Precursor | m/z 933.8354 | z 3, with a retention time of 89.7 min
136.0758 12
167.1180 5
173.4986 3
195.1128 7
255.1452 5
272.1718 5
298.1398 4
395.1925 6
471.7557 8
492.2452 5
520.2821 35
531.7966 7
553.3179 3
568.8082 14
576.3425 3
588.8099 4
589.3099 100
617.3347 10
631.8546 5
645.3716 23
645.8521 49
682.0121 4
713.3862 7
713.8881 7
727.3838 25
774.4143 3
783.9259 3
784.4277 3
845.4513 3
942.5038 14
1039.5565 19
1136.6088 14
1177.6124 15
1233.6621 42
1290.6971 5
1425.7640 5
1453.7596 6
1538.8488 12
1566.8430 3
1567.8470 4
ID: [TMTpro]-RDSSALQDLYIPPPPAEPYIPR (99%)
Molecular formula: C122[13C]7H200N30[15N]2O37; Theoretical neutral mass: 2798.4928 Da; Mass error: -3.0 ppm; Matched intensity: 93%; Backbone bonds with an ion: 13 of 21; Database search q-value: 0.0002; Source protein: Connector enhancer of kinase suppressor of ras 2 (Cnksr2, Q9Z1T4); Organism: Rattus norvegicus
Interpreted peaks: 136.08 imm Y | 167.12 internal PP-28 | 195.11 internal PP | 255.15 y2-17 | 272.17 y2 | 298.14 internal PAE | 395.19 internal PPAE | 471.76 y8^2 | 492.25 internal PPPAE | 520.28 y9^2 | 531.80 b7^2 | 568.81 y10^2 | 576.34 b2 | 589.31 b8^2 | 617.33 y11^2 | 645.37 y5 | 645.85 b9^2 | 727.38 b10^2 | 774.41 y6 | 783.93 b11^2 | 784.43 b11^2 isotope | 845.45 y7 | 942.50 y8 | 1039.56 y9 | 1136.61 y10 | 1177.61 b8 | 1233.66 y11 | 1290.70 b9 | 1425.76 a10 | 1453.76 b10 | 1538.85 a11 | 1566.84 b11 | 1567.85 b11 isotope

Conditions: Derived from Rattus norvegicus. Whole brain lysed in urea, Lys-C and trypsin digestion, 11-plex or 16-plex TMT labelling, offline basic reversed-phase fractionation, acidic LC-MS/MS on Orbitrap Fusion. Experimental condition: material: whole brain. Proteins were proteolysed with trypsin. The measurements used Orbitrap Fusion as the mass spectrometer and HCD for fragmentation.